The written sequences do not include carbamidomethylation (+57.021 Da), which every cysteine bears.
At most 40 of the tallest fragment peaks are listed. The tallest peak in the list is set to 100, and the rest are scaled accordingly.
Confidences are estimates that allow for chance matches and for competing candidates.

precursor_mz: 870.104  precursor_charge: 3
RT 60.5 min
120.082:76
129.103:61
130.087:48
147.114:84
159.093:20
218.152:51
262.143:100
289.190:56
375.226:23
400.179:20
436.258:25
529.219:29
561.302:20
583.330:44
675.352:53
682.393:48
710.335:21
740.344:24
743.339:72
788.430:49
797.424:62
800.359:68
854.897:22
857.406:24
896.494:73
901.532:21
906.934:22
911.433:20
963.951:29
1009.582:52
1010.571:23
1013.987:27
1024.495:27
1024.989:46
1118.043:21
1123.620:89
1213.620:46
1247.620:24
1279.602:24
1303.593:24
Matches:
- (+43.01)-ACATVLEMIRCHNLVDVFFAAK - confident, 99%
Theoretical neutral mass: 2607.2760 Da | Explained intensity: 58% | Backbone bonds with an ion: 11 of 21 | Source protein: Receptor-type tyrosine-protein phosphatase U (PTPRU, Q92729) | Taxon: Homo sapiens | Precursor neutral mass: 2607.290 Da | Residues the ladder does not order: C2-H12
Ion assignments:
* 1123.620 = y(10)
* 147.114 = y(1)
* 120.082 = immonium F
* 896.494 = y(8)
* 743.339 = b(12)(2+)
* 800.359 = b(13)(2+)
* 797.424 = y(7)
* 129.103 = y(1)-18
* 289.190 = y(3)
* 1009.582 = y(9)
* 218.152 = y(2)
* 130.087 = y(1)-17
* 682.393 = y(6)
* 583.330 = y(5)
* 963.951 = b(16)(2+)
* 436.258 = y(4)
* 1247.620 = y(21)(2+)

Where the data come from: Taxonomy: Homo sapiens. These are HCD spectra.